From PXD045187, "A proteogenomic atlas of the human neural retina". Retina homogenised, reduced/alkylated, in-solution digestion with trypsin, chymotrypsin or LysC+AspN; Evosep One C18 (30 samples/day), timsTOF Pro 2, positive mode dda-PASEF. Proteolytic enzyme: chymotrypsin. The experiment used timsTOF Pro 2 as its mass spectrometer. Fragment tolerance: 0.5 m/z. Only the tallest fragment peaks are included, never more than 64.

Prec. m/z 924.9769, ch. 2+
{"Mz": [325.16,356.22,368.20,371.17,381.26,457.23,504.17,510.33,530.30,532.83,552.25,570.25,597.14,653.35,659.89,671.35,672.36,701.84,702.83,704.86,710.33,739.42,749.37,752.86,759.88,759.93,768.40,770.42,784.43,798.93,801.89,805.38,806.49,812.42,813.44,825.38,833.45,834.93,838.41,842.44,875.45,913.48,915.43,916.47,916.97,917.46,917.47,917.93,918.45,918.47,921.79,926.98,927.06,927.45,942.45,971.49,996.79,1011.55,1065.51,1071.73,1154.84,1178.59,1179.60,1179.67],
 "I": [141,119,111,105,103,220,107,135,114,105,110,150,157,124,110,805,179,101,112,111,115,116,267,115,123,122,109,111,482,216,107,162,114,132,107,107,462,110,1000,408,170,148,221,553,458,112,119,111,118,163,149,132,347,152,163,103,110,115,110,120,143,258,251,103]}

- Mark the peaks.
  325.16 is b3-NH3, 457.23 is b4, 530.30 is a5, 552.25 is y6, 653.35 is b6-H2O or y7, 671.35 is b6, 672.36 is b6 M+1, 710.33 is y8, 784.43 is b7, 838.41 is y9, 842.44 is b17²⁺, 875.45 is y17²⁺, 916.47 is precursor-H2O²⁺, 1011.55 is b9, 1065.51 is y11, 1178.59 is y12

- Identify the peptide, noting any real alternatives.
  VQNDTLLQVKGTGANGSF
Confidence: 99%
Close rivals: nothing close

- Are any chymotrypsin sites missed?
  2 left uncut: after L6 and L7.